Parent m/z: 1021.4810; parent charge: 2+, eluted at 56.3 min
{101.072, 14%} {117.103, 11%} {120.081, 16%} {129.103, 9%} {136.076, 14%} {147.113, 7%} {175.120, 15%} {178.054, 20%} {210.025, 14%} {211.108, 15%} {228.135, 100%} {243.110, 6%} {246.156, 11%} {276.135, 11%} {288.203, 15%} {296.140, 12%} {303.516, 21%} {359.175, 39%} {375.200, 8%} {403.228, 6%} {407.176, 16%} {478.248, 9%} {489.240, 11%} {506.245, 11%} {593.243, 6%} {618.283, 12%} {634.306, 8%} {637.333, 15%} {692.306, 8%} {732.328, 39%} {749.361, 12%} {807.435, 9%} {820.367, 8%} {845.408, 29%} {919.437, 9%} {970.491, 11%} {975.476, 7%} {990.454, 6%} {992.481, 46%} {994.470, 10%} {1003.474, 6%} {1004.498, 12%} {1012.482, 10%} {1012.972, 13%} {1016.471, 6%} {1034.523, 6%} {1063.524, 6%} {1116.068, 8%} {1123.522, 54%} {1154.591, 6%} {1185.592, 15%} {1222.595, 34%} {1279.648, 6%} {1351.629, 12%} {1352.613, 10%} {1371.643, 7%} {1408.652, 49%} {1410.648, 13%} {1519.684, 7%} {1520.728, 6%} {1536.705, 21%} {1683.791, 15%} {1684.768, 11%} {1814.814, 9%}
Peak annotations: {"immonium Q": 101.072, "immonium F": 120.081, "y1": 175.120, "b2-NH3": 211.108, "b2": 228.135, "y2": 246.156, "int(FQ)": 276.135, "b3": 359.175, "y3": 375.200, "int(QMF)": 407.176, "a4": 478.248, "y4": 489.240, "b4": 506.245, "y5": 618.283, "b5": 634.306, "y6": 732.328, "b7": 820.367, "y7": 845.408, "b8": 919.437, "y8": 992.481, "prec-H2O 2+": 1012.482, "prec-NH3 2+": 1012.972, "y9": 1123.522, "y10": 1222.595, "y11": 1351.629, "y12": 1408.652, "y13-NH3": 1519.684, "y13": 1536.705, "y14": 1683.791, "y15": 1814.814}
Possible sequences:
- VQMFQGEVMFINENEAR: 0.99
Mods: none
Error: +3.8 ppm
Backbone bonds with an ion: 15 of 16
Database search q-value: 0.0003
Measured neutral mass: 2040.947 Da
Residues the ladder does not order: V1-Q2

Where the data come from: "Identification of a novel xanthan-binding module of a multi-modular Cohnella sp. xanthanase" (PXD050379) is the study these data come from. Material from Cohnella sp. was analysed. Sample conditions: strain: 56 VKM B-36720; genome: JAZDQE000000000; material: culture supernatant (secretome); extract: in-gel tryptic digest. Digestion enzyme: trypsin. Spectra were acquired by HCD fragmentation; the instrument was Q Exactive HF.